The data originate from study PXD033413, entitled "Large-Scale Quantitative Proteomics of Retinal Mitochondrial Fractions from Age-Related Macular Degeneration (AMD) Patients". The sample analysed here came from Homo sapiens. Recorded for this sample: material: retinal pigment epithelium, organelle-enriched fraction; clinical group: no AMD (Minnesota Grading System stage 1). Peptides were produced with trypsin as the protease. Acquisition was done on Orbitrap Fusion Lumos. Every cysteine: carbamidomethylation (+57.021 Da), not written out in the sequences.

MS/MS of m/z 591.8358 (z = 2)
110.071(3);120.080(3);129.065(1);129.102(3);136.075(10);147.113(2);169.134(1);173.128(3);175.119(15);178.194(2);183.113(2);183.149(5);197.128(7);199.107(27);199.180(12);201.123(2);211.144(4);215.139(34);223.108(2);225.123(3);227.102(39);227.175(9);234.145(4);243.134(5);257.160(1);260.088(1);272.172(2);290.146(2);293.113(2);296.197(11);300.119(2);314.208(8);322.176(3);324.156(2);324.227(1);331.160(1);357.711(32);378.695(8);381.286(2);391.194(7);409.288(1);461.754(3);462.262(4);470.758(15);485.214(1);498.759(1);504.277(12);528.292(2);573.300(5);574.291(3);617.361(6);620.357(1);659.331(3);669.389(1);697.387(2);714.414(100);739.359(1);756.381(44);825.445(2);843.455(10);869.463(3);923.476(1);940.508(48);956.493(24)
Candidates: {"LLSLPMQQPR": "99%"}
PTMs: none
Elemental formula: C52H91N15O14S
Explained intensity: 25%
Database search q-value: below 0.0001
Protein match: CMP-N-acetylneuraminate-beta-galactosamide-alpha-2,3-sialyltransferase 4 (ST3GAL4, Q11206)
Location: 244-253
Taxon: Homo sapiens
Neutral mass: 1181.657 Da
Peak labels: 175.119: y1 | 272.172: y2 | 528.292: y4 | 659.331: y5 | 756.381: y6 | 378.695: y6²⁺ | 869.463: y7 | 956.493: y8 | 227.175: b2 | 314.208: b3 | 739.359: y6-NH3 | 296.197: b3-H2O | 199.180: a2 | 485.214: internal PMQQ